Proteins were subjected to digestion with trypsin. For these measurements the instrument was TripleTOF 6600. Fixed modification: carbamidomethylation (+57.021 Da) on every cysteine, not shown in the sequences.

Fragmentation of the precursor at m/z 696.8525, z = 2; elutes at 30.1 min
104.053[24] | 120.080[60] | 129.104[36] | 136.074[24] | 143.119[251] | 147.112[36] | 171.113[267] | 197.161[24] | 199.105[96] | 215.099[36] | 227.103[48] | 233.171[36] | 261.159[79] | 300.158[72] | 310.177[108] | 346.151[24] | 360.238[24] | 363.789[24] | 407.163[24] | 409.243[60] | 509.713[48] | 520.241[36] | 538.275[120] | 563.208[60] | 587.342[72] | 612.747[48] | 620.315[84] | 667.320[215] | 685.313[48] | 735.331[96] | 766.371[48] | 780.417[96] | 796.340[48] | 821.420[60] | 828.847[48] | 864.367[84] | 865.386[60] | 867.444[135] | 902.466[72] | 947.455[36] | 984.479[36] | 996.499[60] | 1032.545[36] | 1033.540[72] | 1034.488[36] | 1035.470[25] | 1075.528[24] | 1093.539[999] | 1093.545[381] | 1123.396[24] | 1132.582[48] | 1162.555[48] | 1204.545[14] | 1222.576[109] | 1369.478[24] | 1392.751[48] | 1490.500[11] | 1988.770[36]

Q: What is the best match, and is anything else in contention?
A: {"GIEPESIEEVYK": 0.90}

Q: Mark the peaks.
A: 147.112 y1 +K, 310.177 y2 +Y, 409.243 y3 +V, 667.320 y5 +EE, 780.417 y6 +I, 867.444 y7 +S, 996.499 y8 +E, 1093.539 y9 +P, 1222.576 y10 +E, 171.113 b2 +GI, 300.158 b3 +E, 1075.528 y9-H2O, 538.275 y9-H2O++, 143.119 a2, 199.105 int. EP-CO, 227.103 int. EP, 136.074 Y immonium